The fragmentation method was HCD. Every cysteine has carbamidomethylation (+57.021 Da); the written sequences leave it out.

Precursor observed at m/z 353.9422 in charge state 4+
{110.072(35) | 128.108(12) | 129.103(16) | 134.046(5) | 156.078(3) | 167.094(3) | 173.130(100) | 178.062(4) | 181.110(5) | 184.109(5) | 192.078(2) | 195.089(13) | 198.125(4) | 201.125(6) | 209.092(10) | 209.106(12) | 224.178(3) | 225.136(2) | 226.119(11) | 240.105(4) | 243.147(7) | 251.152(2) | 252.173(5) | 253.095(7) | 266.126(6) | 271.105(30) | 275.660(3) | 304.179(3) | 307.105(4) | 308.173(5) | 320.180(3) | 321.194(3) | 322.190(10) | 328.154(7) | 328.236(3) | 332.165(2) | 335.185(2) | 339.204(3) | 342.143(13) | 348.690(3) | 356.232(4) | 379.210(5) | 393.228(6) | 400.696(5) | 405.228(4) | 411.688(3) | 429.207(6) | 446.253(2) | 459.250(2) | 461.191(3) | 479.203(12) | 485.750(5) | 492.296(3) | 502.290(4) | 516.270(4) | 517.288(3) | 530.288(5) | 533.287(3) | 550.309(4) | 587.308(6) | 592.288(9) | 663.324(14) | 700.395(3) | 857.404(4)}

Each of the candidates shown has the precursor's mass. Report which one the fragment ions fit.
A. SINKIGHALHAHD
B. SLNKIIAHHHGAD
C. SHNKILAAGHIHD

(A)

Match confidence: 99%
Matched peaks: 173.13 = a2 | 110.07 = imm H | 271.11 = y2 | 663.32 = y6 | 195.09 = int GH | 342.14 = y3 | 209.11 = int HA | 479.20 = y4 | 322.19 = int HAL | 592.29 = y5 | 253.10 = y2-H2O | 243.15 = int NK | 266.13 = int GHA | 393.23 = int ALHA | 429.21 = y8^2+ | 201.13 = b2 | 181.11 = int HA-CO | 485.75 = y9^2+ | 400.70 = y7^2+ | 134.05 = y1 | 379.21 = int IGHA | 308.17 = int IGH | 240.11 = y4^2+ | 857.40 = y8 | 356.23 = int INK | 167.09 = int GH-CO | 461.19 = y4-H2O | 251.15 = int LH | 332.17 = y6^2+ | 459.25 = int HALH